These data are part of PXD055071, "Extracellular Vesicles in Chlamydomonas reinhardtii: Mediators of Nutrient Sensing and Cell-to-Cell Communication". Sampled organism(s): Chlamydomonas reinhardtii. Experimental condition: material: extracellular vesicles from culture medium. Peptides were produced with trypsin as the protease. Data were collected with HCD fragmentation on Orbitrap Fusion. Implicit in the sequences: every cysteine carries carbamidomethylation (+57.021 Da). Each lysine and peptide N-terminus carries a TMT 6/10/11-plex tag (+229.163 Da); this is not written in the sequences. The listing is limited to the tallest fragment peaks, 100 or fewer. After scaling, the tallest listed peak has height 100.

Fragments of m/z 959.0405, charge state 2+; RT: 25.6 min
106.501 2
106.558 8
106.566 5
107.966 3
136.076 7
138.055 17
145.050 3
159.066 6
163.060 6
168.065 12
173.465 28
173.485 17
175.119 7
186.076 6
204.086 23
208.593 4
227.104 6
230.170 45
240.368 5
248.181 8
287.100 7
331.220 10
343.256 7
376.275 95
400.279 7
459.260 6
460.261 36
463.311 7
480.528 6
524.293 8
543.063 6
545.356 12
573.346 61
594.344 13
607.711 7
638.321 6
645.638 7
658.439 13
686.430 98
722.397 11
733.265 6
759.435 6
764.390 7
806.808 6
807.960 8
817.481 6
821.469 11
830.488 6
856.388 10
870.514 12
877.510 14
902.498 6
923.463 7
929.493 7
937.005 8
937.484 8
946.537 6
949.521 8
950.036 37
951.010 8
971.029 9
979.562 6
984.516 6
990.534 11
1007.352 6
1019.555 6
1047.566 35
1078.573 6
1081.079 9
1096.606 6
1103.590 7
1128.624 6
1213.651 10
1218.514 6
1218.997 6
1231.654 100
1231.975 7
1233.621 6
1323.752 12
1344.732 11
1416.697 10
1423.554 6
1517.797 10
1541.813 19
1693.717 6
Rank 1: TELLPSPEVQW[Dioxidation]K
Estimated confidence: 90%
Molecular formula: C82[13C]8H143N17[15N]2O26; Calculated monoisotopic mass: 1916.0661 Da; Cleavages seen: 9 of 11; Measured neutral mass: 1916.066 Da; Order not fixed by the main ion series: P5-S6, P7-E8
Matched peaks: 227.10 internal PE | 230.17 intact tag | 331.22 b1 | 376.28 y1 | 460.26 b2 | 524.29 y6^2+ | 545.36 a3 | 573.35 b3 | 594.34 y2 | 686.43 b4 | 722.40 y3 | 821.47 y4 | 870.51 b6 | 950.04 prec-H2O^2+ | 1047.57 y6 | 1096.61 b8 | 1213.65 y8-H2O | 1231.65 y8 | 1323.75 b10 | 1344.73 y9 | 1541.81 b11